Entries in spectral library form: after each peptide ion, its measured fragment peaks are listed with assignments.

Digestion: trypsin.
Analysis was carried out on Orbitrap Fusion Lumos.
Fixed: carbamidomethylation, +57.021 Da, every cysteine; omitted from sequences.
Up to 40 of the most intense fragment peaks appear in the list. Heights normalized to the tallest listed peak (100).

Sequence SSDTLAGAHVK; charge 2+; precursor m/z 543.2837
(117.066,13); (129.066,7) = int. AG; (129.102,18) = y1-H2O+; (147.076,22) = a2+; (147.113,14) = y1+; (157.060,10) = b2-H2O+; (175.071,20) = b2+; (185.128,6) = int. LA;
(187.143,7); (212.139,9); (217.082,11) = int. DT; (230.149,56); (246.180,7) = y2+; (258.145,11); (266.125,7) = int. GAH; (272.087,20) = b3-H2O+;
(290.098,13) = b3+; (312.154,6); (337.160,12) = int. AGAH; (365.191,8) = int. GAHV; (373.133,21) = b4-H2O+; (383.240,12) = y3+; (391.145,26) = b4+; (408.233,7);
(436.230,16); (440.193,9); (458.223,6); (486.220,7) = b5-H2O+; (511.299,47) = y5+; (525.274,7); (582.334,100) = y6+; (682.317,10);
(695.418,48) = y7+; (727.371,11); (796.465,33) = y8+; (800.412,14); (810.401,11); (828.418,71); (911.492,39) = y9+; (1067.549,16)
Reliability: 0.99

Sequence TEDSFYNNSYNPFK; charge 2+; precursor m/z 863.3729
(120.081,7) = imm. F; (129.102,5) = y1-H2O+; (130.086,4) = y1-NH3+; (136.076,6) = imm. Y; (147.113,12) = y1+; (201.123,10); (203.102,17) = a2+; (217.134,4);
(227.175,7); (229.118,32); (231.097,13) = b2+; (246.181,13); (277.154,8) = y2-NH3+; (294.181,5) = y2+; (342.202,100); (346.124,8) = b3+;
(390.238,6); (391.234,23) = y3+; (392.180,4); (409.244,42); (415.147,7) = b4-H2O+; (433.159,4) = b4+; (455.286,81); (460.246,4);
(488.248,5) = y4-NH3+; (491.249,4); (505.269,24); (522.328,27); (590.354,8); (604.333,8); (618.349,28); (635.410,9);
(717.419,5); (748.497,4); (755.374,5) = y6+; (869.413,5) = y7+; (983.455,12) = y8+; (1146.521,15) = y9+; (1293.582,5) = y10+; (1495.645,4) = y12+
Reliability: 0.99